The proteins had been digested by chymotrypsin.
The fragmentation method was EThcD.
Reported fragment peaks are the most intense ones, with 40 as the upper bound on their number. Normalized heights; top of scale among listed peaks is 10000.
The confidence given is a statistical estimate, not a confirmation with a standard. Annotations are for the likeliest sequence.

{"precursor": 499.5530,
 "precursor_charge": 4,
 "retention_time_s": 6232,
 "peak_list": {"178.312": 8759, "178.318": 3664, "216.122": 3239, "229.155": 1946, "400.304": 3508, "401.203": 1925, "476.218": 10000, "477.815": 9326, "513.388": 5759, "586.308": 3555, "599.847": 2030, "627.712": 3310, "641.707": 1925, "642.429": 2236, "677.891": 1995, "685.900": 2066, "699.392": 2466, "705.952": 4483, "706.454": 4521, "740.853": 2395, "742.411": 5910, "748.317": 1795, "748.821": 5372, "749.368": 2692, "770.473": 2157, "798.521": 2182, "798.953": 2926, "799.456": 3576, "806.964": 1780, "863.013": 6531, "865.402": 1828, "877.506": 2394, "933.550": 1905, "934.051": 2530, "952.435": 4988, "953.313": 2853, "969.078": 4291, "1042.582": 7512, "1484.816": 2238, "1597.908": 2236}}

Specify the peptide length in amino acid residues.
The peptide is 17 residues long.

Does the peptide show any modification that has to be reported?
None.

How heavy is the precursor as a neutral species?
Applying (m/z − 1.00728) × 4 yields 1994.183 Da.

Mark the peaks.
685.900 = y12(2+), 806.964 = y14(2+) +IE, 586.308 = z5, 699.392 = z6 +L, 1042.582 = z9 +FPV, 599.847 = z10(2+) +R, 677.891 = z12(2+) +VG, 742.411 = z13(2+) +E, 798.953 = z14(2+) +I, 933.550 = z16(2+) +LR, 400.304 = c3 +ILR, 513.388 = c4 +I, 642.429 = c5 +E, 798.521 = c7 +VG, 477.815 = c8(2+) +R, 705.952 = c12(2+), 770.473 = c13(2+) +E, 863.013 = c15(2+) +GQ, 627.712 = c16(3+) +R, 1484.816 = z13+1, 1597.908 = z14+1, 706.454 = c12(2+) 13C, 799.456 = z14(2+) 13C, 934.051 = z16(2+) 13C

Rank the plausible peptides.
ILRIEVGRFPVLEGQRL (confident)

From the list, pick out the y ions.
y12 and y14.

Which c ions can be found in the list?
c3, c4, c5, c7, c8, c12, c13, c15 and c16.

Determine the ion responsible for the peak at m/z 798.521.
m/z 798.521 is c7: the first 7 residues (ILRIEVG), charge 1+.